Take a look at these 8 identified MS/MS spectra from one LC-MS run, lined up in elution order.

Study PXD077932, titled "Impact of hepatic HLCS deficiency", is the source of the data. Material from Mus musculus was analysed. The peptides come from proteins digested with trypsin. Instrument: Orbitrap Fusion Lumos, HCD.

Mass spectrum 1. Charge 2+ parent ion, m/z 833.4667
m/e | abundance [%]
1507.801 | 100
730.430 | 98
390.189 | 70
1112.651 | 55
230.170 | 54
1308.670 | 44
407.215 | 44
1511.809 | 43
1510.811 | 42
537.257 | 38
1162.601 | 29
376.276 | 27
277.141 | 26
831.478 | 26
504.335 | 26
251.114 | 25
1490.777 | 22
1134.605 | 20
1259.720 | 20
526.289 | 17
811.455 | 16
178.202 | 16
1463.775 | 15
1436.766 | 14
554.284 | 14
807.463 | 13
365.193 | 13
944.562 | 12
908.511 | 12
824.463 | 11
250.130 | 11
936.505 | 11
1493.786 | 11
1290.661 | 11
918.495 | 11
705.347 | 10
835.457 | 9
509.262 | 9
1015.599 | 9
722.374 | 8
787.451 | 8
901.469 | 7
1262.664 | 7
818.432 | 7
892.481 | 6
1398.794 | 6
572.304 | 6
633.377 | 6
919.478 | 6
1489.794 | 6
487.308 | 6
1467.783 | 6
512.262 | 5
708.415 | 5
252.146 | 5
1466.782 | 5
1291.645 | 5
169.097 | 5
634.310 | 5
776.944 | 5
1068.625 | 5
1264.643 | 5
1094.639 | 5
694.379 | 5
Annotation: int(PA) at 169.097, intact tag at 230.170, b2 at 251.114, y1 at 376.276, b3-NH3 at 390.189, b3 at 407.215, y2-NH3 at 487.308, y2 at 504.335, a4 at 526.289, b4-NH3 at 537.257, b4 at 554.284, y3 at 633.377, b5-NH3 at 634.310, a6 at 694.379, b6-NH3 at 705.347, y10^2+ at 708.415, b6 at 722.374, y4 at 730.430, y11^2+ at 776.944, a7 at 807.463, b7-NH3 at 818.432, prec-H2O^2+ at 824.463, y5 at 831.478, b7 at 835.457, a8 at 908.511, b8-H2O at 918.495, b8-NH3 at 919.478, b8 at 936.505, y6 at 944.562, y7 at 1015.599, y8-H2O at 1094.639, y8 at 1112.651, a10 at 1134.605, b10 at 1162.601, y9 at 1259.720, a11 at 1262.664, b11 at 1290.661, y10-NH3 at 1398.794
Call: [Acetyl]-AHRFPALTPEQK[TMT6plex], confident
Matched intensity: 62%

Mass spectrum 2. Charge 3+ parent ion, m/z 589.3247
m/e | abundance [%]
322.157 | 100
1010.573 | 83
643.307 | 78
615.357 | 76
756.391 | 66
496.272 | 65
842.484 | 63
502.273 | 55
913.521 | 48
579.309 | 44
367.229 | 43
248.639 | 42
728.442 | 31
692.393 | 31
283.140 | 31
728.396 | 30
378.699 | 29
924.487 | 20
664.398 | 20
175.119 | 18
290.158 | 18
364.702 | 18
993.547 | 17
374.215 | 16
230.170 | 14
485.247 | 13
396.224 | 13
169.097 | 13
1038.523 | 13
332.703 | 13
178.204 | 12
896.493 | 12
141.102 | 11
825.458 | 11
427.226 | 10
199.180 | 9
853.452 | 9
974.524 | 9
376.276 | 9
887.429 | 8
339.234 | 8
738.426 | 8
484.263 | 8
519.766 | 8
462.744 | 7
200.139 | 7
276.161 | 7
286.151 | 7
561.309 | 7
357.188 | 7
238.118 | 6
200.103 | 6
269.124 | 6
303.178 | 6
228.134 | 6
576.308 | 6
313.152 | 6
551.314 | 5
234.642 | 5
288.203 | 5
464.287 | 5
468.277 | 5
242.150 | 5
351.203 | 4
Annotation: int(PA-CO) at 141.102, int(PA) at 169.097, y1 at 175.119, int(QA) at 200.103, int(NL-CO) at 200.139, int(NL) at 228.134, intact tag at 230.170, int(IQ) at 242.150, b2^2+ at 248.639, int(PAN) at 283.140, y2-NH3 at 286.151, y2 at 303.178, b3-H2O^2+ at 313.152, b3^2+ at 322.157, a1 at 339.234, y3-NH3 at 357.188, b1 at 367.229, y3 at 374.215, b4^2+ at 378.699, int(LPAN) at 396.224, b5^2+ at 427.226, b6^2+ at 462.744, a2 at 468.277, y4-H2O at 484.263, y4-NH3 at 485.247, b2 at 496.272, y4 at 502.273, b7^2+ at 519.766, b8^2+ at 576.308, b3-CH4SO at 579.309, y5 at 615.357, b3 at 643.307, b4-CH4SO at 692.393, a4 at 728.396, y6 at 728.442, b4 at 756.391, y7-NH3 at 825.458, y7 at 842.484, b5 at 853.452, y8-NH3 at 896.493, y8 at 913.521, b6 at 924.487, b7-CH4SO at 974.524, y9-NH3 at 993.547, y9 at 1010.573, b7 at 1038.523
Call: [TMT6plex]-HEM[Oxidation]LPANLIQAQR, confident
Matched intensity: 88%

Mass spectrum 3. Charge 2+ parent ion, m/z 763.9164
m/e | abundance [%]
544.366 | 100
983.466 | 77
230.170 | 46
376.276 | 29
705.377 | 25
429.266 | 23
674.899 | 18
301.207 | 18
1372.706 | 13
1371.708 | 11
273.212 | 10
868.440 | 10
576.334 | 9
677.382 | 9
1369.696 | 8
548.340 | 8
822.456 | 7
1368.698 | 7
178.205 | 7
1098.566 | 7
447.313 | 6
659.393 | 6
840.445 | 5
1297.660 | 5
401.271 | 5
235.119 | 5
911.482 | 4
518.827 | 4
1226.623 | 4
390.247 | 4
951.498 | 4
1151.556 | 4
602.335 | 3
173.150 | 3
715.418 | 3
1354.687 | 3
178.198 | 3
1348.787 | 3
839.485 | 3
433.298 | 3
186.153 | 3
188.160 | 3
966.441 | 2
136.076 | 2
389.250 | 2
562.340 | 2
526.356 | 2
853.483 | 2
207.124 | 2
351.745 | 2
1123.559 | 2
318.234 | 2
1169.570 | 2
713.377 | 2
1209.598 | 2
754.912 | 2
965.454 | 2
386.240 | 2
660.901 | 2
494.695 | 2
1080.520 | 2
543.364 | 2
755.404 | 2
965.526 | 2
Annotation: immonium Y at 136.076, intact tag at 230.170, a1 at 273.212, b1 at 301.207, y1 at 376.276, a2 at 401.271, b2 at 429.266, y2 at 447.313, y3-H2O at 526.356, y3 at 544.366, a3 at 548.340, b3 at 576.334, y4 at 659.393, a4 at 677.382, b4 at 705.377, prec-H2O^2+ at 754.912, prec-NH3^2+ at 755.404, y5 at 822.456, a5 at 840.445, b5 at 868.440, y6 at 951.498, b6-H2O at 965.454, b6-NH3 at 966.441, b6 at 983.466, b7 at 1080.520, y7 at 1098.566, a8 at 1123.559, b8 at 1151.556, y8-NH3 at 1209.598, y8 at 1226.623
Call: [TMT6plex]-AQFEYDPAK[TMT6plex], confident
Matched intensity: 75%

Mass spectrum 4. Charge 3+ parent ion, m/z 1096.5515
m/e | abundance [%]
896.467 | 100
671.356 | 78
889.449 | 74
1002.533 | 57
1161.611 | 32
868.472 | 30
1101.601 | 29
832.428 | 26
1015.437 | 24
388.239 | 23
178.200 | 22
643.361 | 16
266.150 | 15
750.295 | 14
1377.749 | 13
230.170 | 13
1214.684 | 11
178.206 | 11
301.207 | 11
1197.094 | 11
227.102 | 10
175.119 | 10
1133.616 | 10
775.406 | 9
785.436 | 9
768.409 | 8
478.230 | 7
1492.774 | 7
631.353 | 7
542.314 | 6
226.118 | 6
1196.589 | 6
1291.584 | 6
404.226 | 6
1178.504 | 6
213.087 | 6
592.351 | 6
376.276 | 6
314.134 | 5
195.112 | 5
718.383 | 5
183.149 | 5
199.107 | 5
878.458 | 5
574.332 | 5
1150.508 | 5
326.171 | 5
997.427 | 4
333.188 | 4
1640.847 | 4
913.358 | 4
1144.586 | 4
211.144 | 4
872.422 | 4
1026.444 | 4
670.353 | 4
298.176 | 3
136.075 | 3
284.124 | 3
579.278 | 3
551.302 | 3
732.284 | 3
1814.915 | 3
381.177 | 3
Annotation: immonium Y at 136.075, y1 at 175.119, int(PP) at 195.112, int(EP-CO) at 199.107, int(PD) at 213.087, int(PQ) at 226.118, int(EP) at 227.102, intact tag at 230.170, int(PPA) at 266.150, int(PGE) at 284.124, b1 at 301.207, int(PDT) at 314.134, y3 at 333.188, int(PGEP) at 381.177, b2 at 388.239, y4 at 404.226, int(PPAPD) at 478.230, b4 at 542.314, y13^2+ at 551.302, y6 at 574.332, int(PPAPDT) at 579.278, y7 at 631.353, a5 at 643.361, b5 at 671.356, y8 at 718.383, b6 at 768.409, y9 at 775.406, y10 at 832.428, a7 at 868.472, y11-NH3 at 872.422, b7-H2O at 878.458, y11 at 889.449, b7 at 896.467, y12 at 1002.533, y13 at 1101.601, a10 at 1133.616, b10-NH3 at 1144.586, b10 at 1161.611, y25^2+ at 1196.589, y25^2+ isotope at 1197.094, y14 at 1214.684, y15 at 1377.749, y16 at 1492.774
Call: [TMT6plex]-ASPGEPQPPAPDTSSFDYLVIGGGSGGLASAR, confident
Matched intensity: 82%

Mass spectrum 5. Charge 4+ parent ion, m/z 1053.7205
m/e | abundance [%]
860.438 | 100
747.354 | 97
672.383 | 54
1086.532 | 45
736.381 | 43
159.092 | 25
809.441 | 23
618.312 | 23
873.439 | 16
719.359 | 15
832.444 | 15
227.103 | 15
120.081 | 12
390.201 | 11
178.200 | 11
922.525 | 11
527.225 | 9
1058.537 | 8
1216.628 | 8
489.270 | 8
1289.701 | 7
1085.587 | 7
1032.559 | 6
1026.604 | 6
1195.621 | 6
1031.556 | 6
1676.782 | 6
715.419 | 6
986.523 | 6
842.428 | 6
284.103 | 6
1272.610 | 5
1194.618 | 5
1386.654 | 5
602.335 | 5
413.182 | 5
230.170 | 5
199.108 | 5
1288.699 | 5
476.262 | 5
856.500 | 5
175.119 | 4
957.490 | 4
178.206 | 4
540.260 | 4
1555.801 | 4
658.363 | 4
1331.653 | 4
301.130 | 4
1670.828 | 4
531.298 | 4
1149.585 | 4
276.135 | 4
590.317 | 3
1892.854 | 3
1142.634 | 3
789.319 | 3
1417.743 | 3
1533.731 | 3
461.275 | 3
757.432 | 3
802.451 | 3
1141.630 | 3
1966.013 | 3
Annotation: immonium F at 120.081, immonium W at 159.092, y1 at 175.119, int(PE-CO) at 199.108, int(PE) at 227.103, intact tag at 230.170, int(FQ) at 276.135, int(WN) at 301.130, b1 at 390.201, int(PEW) at 413.182, a2 at 461.275, y4-CH4SO at 476.262, b2 at 489.270, int(PEWN) at 527.225, y4 at 540.260, a3 at 590.317, b3 at 618.312, y6-CH4SO at 672.383, y6-NH3 at 719.359, y6 at 736.381, b4 at 747.354, int(PEWNFD) at 789.319, y7-CH4SO at 809.441, a5 at 832.444, b5-H2O at 842.428, b5 at 860.438, y7 at 873.439, y8-CH4SO at 922.525, b6 at 957.490, y8 at 986.523, a7 at 1058.537, y9-CH4SO at 1085.587, b7 at 1086.532, y9 at 1149.585, y10-CH4SO at 1216.628, b8 at 1272.610, y11-CH4SO at 1331.653, b9 at 1386.654, b10 at 1533.731, y15-CH4SO at 1676.782, y17-CH4SO at 1892.854
Call: [TMT6plex]-C[Carbamidomethyl]VEELPEWNFDGSSTFQSEGSNSDMYLHPVAM[Oxidation]FR, probable
Matched intensity: 85%
Another precursor seems to contribute: [TMT6plex]-VSDAISTQYPVVDHEFDAVVVGAGGAGLR (3+, m/z 1053.55): b3 at 531.298, b4 at 602.335, y8 at 658.363, b5 at 715.419, y9 at 757.432, b6 at 802.451, y10 at 856.500, y12 at 1026.604, b8 at 1031.556, y13 at 1141.630, b9 at 1194.618, y14 at 1288.699, y15 at 1417.743

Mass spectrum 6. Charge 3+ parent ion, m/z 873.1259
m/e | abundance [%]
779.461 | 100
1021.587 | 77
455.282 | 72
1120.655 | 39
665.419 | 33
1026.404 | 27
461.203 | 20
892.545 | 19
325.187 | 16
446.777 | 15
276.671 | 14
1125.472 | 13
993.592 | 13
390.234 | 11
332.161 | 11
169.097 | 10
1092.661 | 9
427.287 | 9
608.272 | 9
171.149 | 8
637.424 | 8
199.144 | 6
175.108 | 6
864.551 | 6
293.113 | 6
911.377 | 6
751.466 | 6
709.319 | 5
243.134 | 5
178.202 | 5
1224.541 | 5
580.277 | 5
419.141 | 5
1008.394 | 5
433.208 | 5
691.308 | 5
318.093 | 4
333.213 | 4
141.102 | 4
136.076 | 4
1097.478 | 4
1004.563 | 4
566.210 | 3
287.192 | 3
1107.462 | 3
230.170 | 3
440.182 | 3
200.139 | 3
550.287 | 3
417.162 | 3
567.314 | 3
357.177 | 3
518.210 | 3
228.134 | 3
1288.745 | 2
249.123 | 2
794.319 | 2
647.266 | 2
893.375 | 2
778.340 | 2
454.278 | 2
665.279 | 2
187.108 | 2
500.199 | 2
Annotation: immonium Y at 136.076, int(PA-CO) at 141.102, int(PA) at 169.097, int(VV-CO) at 171.149, y2 at 175.108, int(VV) at 199.144, int(LN-CO) at 200.139, int(LN) at 228.134, intact tag at 230.170, int(LE) at 243.134, int(FT) at 249.123, b1 at 287.192, int(YE) at 293.113, int(SDD) at 318.093, int(PLN) at 325.187, int(PAY) at 332.161, int(NLE) at 357.177, int(SDDV) at 417.162, int(TSDD) at 419.141, a3 at 427.287, int(YEF) at 440.182, b3 at 455.282, int(PAYE) at 461.203, int(PLNLE) at 567.314, int(PAYEF) at 608.272, a5 at 637.424, b5 at 665.419, int(PAYEFT) at 709.319, a6 at 751.466, b6 at 779.461, a7 at 864.551, b7 at 892.545, a8 at 993.592, b8-NH3 at 1004.563, b8 at 1021.587, a9 at 1092.661, b9 at 1120.655, b11 at 1288.745
Call: [TMT6plex]-GPAPLNLEVPAYEFTSDDVVVVG, probable
Matched intensity: 78%

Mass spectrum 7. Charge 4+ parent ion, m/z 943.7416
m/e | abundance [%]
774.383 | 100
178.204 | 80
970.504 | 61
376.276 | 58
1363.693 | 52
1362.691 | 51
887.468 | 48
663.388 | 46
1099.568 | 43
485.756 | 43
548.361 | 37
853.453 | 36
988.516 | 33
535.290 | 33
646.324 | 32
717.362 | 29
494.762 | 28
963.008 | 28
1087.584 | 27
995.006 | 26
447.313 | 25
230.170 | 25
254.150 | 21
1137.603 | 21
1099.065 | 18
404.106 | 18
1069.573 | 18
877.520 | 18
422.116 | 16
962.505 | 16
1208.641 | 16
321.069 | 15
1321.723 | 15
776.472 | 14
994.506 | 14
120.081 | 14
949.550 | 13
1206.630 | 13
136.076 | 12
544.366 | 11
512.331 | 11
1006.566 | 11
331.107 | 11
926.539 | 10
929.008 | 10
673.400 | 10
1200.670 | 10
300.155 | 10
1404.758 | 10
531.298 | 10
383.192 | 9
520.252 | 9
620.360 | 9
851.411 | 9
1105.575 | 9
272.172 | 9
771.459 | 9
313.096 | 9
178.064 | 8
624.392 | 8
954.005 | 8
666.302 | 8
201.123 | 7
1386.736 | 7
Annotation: int(TV) at 201.123, intact tag at 230.170, int(IGE) at 300.155, y1 at 376.276, int(GLDP) at 383.192, y2 at 447.313, int(PGLDH) at 520.252, b3 at 531.298, y3 at 548.361, b4 at 646.324, y4 at 663.388, b5 at 717.362, b6 at 774.383, y5 at 776.472, y6 at 877.520, b7 at 887.468, y25^3+ at 962.505, b8-H2O at 970.504, b8 at 988.516, y16^2+ at 994.506, y16^2+ isotope at 995.006, y7 at 1006.566, b9-H2O at 1069.573, b9 at 1087.584, y8 at 1137.603, b10 at 1200.670, y9 at 1208.641, y10 at 1321.723, b12 at 1386.736, y11-CH4SO at 1404.758
Call: [TMT6plex]-SVDDAGITVIGELGLDPGLDHM[Oxidation]LAMETIDTAK[TMT6plex], confident
Matched intensity: 53%

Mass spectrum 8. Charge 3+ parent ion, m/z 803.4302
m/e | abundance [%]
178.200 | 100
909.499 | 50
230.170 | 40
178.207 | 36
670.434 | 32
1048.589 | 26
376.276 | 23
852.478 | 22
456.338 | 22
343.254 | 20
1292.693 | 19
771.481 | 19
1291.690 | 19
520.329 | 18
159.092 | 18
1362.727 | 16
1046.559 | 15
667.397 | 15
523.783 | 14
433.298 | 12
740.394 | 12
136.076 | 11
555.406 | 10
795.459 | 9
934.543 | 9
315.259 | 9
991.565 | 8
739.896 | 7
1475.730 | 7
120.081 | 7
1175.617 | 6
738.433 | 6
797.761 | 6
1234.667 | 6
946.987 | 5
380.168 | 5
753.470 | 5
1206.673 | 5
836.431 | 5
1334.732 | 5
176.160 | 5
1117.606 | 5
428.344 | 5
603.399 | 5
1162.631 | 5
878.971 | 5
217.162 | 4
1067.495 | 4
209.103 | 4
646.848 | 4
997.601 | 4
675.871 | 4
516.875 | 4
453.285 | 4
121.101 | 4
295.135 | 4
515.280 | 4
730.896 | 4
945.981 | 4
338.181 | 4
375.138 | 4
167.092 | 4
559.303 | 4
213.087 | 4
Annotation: immonium F at 120.081, immonium Y at 136.076, immonium W at 159.092, int(AH) at 209.103, intact tag at 230.170, a1 at 315.259, b1 at 343.254, y1 at 376.276, a2 at 428.344, y2 at 433.298, b2 at 456.338, y3 at 520.329, y9^2+ at 523.783, b3 at 555.406, y10^2+ at 559.303, y4 at 667.397, b4 at 670.434, y5 at 738.433, b5-H2O at 753.470, b5 at 771.481, y6 at 795.459, prec-NH3^3+ at 797.761, y7 at 852.478, y8 at 909.499, b6 at 934.543, b7 at 991.565, y9 at 1046.559, b8 at 1048.589, a9 at 1206.673, b9 at 1234.667, b10 at 1291.690, b10 isotope at 1292.693, a11 at 1334.732, b11 at 1362.727
Call: [TMT6plex]-IIVDTYGGWGAHGGGAFSGK[TMT6plex], confident
Matched intensity: 65%